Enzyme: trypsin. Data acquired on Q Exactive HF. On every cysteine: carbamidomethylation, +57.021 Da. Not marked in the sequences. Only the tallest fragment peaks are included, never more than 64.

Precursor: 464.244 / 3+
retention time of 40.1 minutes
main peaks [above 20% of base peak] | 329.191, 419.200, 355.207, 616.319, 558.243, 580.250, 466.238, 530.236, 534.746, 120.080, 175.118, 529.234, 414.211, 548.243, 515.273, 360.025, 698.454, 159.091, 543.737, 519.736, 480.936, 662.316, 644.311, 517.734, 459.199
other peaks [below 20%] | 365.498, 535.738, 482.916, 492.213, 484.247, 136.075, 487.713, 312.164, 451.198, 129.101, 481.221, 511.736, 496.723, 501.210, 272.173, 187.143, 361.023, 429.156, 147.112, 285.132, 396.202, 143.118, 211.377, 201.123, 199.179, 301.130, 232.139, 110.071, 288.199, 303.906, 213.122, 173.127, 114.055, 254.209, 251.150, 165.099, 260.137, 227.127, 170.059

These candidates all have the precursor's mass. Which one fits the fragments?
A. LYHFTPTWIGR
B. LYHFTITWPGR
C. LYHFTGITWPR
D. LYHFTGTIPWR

B
Matched b and y ion counts: 4 for A, 7 for B, 4 for C and 3 for D.

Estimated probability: 99%
Ion assignments: {"imm. H": 110.071, "imm. F": 120.080, "imm. Y": 136.075, "imm. W": 159.091, "y3++": 165.099, "y1": 175.118, "y2": 232.139, "y3-NH3": 312.164, "y3": 329.191, "b3-H2O": 396.202, "b3": 414.211, "y4": 515.273, "y5": 616.319, "b5-H2O": 644.311}